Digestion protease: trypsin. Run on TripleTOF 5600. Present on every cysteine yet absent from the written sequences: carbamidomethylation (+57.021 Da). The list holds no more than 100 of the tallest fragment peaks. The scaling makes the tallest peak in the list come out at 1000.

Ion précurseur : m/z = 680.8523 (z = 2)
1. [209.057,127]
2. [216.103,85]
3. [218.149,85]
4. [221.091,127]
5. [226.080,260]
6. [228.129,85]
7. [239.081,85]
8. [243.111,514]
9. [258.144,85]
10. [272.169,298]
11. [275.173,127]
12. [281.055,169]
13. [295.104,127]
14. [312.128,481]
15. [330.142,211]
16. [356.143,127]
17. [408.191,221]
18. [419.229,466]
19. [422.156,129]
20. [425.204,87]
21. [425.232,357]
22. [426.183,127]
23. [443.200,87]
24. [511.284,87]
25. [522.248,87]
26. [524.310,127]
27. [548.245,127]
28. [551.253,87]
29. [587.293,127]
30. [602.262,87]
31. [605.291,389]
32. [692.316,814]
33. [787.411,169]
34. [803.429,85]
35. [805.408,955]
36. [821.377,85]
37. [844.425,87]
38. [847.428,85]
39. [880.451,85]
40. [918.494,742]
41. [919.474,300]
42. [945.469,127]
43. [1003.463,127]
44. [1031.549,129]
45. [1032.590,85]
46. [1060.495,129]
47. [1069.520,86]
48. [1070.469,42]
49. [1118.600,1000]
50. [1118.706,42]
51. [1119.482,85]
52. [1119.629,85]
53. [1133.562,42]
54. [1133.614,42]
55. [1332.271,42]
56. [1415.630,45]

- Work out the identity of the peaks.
  y3 +AGK 275.173
y5 +SG 419.229
y7 +GE 605.291
y8 +S 692.316
y9 +I 805.408
y10 +I 918.494
y12 +SI 1118.600
b2 +NQ 243.111
b3 +S 330.142
y3-NH3 258.144
b2-NH3 226.080
b3-H2O 312.128
b11-NH3 1069.520

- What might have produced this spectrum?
  NQSIIISGESGAGK
Assignment confidence: 0.99
Other candidates: none

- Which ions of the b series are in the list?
  b2 and b3.